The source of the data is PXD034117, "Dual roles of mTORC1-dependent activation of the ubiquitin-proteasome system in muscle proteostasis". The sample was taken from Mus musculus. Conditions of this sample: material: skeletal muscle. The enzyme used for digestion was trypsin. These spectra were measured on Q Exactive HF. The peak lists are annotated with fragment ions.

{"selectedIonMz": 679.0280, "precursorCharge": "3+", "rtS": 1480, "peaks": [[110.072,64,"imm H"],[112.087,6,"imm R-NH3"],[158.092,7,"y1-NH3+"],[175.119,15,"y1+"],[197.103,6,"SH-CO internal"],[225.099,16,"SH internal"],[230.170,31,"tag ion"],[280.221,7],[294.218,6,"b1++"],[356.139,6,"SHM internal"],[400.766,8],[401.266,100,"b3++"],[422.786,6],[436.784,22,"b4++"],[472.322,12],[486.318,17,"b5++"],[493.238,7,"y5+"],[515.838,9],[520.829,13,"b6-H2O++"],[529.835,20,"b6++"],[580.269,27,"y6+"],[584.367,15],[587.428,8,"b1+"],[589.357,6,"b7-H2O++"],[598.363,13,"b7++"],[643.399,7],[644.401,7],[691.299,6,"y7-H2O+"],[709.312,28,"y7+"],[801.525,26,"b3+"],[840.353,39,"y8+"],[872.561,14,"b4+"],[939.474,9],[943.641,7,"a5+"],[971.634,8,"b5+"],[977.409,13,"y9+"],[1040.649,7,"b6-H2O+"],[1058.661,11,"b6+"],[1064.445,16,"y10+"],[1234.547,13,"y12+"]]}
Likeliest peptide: (tmt)-K(tmt)VDAVSHMESSGSSR
Match confidence: almost certain, 99%
Theoretical neutral mass: 2034.0570 Da; Precursor mass error: +2.5 ppm; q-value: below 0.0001; Protein: Nascent polypeptide-associated complex subunit alpha, muscle-specific form (Naca, P70670); Position in protein: 665-679; Neutral mass: 2034.062 Da; Order not shown by the fragments: V2-D3, S11-S14